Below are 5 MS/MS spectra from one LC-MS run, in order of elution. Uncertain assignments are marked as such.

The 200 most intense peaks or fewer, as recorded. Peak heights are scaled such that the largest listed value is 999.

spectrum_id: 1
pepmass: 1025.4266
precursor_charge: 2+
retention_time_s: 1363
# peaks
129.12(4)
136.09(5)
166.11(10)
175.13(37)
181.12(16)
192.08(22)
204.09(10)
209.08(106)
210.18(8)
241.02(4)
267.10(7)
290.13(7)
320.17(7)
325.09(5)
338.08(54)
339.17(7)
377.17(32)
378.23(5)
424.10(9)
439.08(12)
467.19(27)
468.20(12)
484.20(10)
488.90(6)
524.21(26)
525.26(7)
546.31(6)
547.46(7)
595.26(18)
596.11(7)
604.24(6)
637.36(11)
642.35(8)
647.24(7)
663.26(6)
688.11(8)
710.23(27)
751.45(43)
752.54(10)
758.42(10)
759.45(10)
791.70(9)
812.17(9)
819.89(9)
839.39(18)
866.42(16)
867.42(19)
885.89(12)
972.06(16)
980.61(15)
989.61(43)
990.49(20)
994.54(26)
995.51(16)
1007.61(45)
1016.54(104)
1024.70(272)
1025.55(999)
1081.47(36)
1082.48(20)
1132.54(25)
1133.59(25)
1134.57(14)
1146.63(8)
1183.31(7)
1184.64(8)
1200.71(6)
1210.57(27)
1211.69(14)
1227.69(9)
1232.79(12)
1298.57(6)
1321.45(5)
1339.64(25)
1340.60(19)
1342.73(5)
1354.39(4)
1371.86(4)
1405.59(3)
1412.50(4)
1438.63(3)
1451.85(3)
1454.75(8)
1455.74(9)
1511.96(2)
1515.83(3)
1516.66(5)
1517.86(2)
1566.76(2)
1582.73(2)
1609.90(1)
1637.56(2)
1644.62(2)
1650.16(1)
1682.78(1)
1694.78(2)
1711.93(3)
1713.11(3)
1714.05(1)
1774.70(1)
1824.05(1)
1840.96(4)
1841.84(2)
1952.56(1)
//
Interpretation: AHEEQDEESQDNLFSDR selected as M+1, very strong
Mods: none | Monoisotopic mass: 2047.8355 Da | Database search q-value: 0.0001
Ion assignments: y1 175.13 | a2 181.12 | b2-17 192.08 | b2 209.08 | y2 290.13 | b3-18 320.17 | b3 338.08 | y3 377.17 | y3 13C 378.23 | b4 467.19 | y8-18^2+ 488.90 | y4 524.21 | y4 13C 525.26 | b5 595.26 | b5 13C 596.11 | y5 637.36 | b6 710.23 | y6 751.45 | y6 13C 752.54 | y13^2+ 791.70 | b7 839.39 | y7 866.42 | y16-18^2+ 980.61 | y16^2+ 989.61 | y8 994.54 | y8 13C 995.51 | y9 1081.47 | y9 13C 1082.48 | b10 1183.31 | y10 1210.57 | y10 13C 1211.69 | b11 1298.57 | y11 1339.64 | y11 13C 1340.60 | b12 1412.50 | y12 1454.75

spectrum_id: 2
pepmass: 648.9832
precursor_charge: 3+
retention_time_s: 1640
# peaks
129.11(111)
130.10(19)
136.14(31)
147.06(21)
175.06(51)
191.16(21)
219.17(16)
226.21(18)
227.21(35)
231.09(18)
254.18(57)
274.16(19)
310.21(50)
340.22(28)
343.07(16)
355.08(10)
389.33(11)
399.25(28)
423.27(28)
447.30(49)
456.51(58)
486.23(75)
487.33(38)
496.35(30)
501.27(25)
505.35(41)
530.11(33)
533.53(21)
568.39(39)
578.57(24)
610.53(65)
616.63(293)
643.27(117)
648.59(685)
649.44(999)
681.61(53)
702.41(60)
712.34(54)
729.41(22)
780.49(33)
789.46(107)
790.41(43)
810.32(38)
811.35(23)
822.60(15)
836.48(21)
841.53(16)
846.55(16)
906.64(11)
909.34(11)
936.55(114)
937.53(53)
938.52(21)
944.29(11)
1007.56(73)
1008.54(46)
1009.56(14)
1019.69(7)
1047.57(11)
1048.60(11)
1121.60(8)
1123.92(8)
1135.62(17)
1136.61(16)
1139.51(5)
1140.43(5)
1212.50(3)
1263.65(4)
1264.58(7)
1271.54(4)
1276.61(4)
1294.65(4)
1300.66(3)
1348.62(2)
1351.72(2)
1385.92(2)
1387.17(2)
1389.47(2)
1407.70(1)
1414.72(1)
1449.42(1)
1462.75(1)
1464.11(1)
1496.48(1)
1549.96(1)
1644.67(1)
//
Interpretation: RPYS[Phospho]PEKAFSSNQVVR, very strong
Mods: phosphorylation on S4 | Monoisotopic mass: 1943.9255 Da | Precursor error: +1.2 ppm
Ion assignments: a1 129.11 | imm(Y) 136.14 | y1 175.06 | a2 226.21 | b2 254.18 | y2 274.16 | a3 389.33 | b3-18 399.25 | b8-98^2+ 456.51 | b4-98 486.23 | b8-18^2+ 496.35 | y4 501.27 | b8^2+ 505.35 | b9-98^2+ 530.11 | y10^2+ 568.39 | b9^2+ 578.57 | precursor-98^3+ 616.63 | precursor-18^3+ 643.27 | y12^2+ 681.61 | y6 702.41 | b6-98 712.34 | y7 789.46 | y7 13C 790.41 | b6 810.32 | b6 13C 811.35 | b14^2+ 836.48 | y8 936.55 | y8 13C 937.53 | y9 1007.56 | y9 13C 1008.54 | y10 1135.62 | y11 1264.58

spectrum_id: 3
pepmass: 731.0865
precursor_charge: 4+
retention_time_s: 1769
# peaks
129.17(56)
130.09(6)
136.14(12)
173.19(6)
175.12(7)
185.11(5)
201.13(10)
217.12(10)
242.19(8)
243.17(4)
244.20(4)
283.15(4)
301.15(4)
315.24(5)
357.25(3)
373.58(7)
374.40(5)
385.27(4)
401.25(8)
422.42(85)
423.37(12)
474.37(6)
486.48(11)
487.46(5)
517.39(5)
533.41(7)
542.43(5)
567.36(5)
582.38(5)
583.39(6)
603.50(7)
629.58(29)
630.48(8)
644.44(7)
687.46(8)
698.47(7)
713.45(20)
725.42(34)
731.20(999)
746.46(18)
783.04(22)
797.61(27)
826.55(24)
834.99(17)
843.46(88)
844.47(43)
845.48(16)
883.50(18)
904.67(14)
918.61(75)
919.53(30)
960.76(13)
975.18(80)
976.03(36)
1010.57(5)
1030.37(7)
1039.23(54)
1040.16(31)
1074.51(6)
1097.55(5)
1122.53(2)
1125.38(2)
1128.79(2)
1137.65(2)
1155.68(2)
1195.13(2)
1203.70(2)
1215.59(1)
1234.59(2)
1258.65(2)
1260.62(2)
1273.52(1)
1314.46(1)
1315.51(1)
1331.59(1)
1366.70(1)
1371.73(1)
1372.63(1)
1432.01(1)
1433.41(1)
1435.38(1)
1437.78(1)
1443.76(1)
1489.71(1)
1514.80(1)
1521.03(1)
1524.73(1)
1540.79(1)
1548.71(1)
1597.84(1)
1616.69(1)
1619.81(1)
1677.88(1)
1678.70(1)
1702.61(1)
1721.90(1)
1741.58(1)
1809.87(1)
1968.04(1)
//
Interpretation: REDSMEDRGEEDDSLAIKPPQQMSR selected as M+2, very strong
Mods: none | Monoisotopic mass: 2918.3134 Da | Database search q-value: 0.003
Ion assignments: a1 129.17 | y1 175.12 | b3^2+ 201.13 | y2-18 244.20 | y6^2+ 373.58 | b3 401.25 | y7^2+ 422.42 | y8^2+ 486.48 | b10^2+ 603.50 | b17-18^3+ 644.44 | b12^2+ 725.42 | y6 746.46 | b13^2+ 783.04 | b14^2+ 826.55 | y7 843.46 | y7 13C 844.47 | b16^2+ 918.61 | b17^2+ 975.18 | b18^2+ 1039.23 | y10-18 1137.65 | y10 1155.68

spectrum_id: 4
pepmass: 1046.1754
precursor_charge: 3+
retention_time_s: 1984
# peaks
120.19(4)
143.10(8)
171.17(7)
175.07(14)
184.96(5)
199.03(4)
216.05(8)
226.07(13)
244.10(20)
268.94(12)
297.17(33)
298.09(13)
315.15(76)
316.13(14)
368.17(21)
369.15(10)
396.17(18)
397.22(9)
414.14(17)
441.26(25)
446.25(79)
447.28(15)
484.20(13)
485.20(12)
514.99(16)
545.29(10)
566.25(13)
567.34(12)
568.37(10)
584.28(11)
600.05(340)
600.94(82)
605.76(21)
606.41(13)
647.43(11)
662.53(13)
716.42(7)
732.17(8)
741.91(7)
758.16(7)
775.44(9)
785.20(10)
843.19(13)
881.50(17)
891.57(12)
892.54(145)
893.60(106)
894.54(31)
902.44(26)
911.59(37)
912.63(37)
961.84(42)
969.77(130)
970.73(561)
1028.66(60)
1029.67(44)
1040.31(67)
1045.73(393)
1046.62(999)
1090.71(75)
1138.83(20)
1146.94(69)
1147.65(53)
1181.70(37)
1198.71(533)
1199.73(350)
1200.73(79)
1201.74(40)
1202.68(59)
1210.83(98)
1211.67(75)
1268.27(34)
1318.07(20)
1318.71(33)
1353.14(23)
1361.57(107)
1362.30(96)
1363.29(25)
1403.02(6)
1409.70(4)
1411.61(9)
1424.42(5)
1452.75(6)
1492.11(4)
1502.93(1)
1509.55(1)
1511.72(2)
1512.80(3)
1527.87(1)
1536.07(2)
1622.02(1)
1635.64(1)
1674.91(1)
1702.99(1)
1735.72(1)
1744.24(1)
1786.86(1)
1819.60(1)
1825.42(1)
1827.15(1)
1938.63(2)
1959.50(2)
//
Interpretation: ENAVSTLQLNSSSTNHQLPSDHQ[Deamidated]TVPSSR selected as M+1, moderate or ENAVSTLQLN[Deamidated]SSSTNHQLPSDHQTVPSSR selected as M+1, very weak or ENAVSTLQLNSSSTNHQ[Deamidated]LPSDHQTVPSSR selected as M+1, very weak
Ion assignments, taking the likeliest candidate: b2-18 226.07 | b2 244.10 | b3-18 297.17 | b3 315.15 | b4-18 396.17 | b4 414.14 | y4 446.25 | y4 13C 447.28 | b5-17 484.20 | b6-18 584.28 | y11^2+ 606.41 | y8 912.63 | y20^2+ 1090.71 | y21^2+ 1146.94 | y22^2+ 1210.83 | y24^2+ 1318.07 | y25^2+ 1361.57

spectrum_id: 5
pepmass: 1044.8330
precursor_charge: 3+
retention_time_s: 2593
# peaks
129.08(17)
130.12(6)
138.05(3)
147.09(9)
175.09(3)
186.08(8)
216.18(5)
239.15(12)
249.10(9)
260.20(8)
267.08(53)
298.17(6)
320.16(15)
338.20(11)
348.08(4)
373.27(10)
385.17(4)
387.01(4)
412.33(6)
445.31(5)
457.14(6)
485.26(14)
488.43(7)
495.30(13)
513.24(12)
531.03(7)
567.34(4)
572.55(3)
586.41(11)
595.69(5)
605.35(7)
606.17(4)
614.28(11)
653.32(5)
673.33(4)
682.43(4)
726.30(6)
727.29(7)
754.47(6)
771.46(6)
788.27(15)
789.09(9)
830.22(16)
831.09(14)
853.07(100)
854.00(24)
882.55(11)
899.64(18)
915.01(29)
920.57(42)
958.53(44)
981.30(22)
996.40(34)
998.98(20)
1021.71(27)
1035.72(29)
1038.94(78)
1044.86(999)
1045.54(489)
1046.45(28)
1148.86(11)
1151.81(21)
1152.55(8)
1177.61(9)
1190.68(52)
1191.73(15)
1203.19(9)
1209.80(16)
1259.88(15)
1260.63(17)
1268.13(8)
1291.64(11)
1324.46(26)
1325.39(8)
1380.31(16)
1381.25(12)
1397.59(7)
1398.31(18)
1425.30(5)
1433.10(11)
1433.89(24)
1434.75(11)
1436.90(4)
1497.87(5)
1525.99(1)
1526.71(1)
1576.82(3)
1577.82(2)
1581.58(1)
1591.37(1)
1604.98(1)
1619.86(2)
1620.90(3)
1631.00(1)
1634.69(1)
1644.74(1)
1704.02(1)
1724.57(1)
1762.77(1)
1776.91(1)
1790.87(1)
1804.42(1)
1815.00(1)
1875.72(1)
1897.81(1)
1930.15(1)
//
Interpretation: HEAFETDFTVHKDRVNDVCTN[Deamidated]GQDLIK, moderate or HEAFETDFTVHKDRVNDVCTNGQDLIK selected as M+1, very weak
Ion assignments, taking the likeliest candidate: y1-18 129.08 | y1 147.09 | a2 239.15 | b2-18 249.10 | y2 260.20 | b2 267.08 | b3-18 320.16 | b3 338.20 | y3 373.27 | y8^2+ 445.31 | a4 457.14 | b4 485.26 | y4 488.43 | b5 614.28 | y6 673.33 | y7-17 771.46 | b7 830.22 | b23^3+ 882.55 | b25^3+ 958.53 | b26^3+ 996.40 | b17^2+ 1021.71 | precursor-18^3+ 1038.94 | y20^2+ 1152.55 | b10 1177.61 | y21^2+ 1209.80 | y22^2+ 1259.88 | y23^2+ 1324.46 | y24^2+ 1398.31 | y25^2+ 1433.89

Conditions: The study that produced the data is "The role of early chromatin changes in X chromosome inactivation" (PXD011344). The sample originates from Mus musculus. The sample: strain: TX1072 female embryonic stem cell line or derived clone; material: embryonic stem cell nuclear extract; extract: anti-FLAG immunoprecipitation, on-bead digest. enzyme=trypsin. Setup: Orbitrap Fusion, HCD. Fragment masses are of low resolution, good to about 0.5 m/z.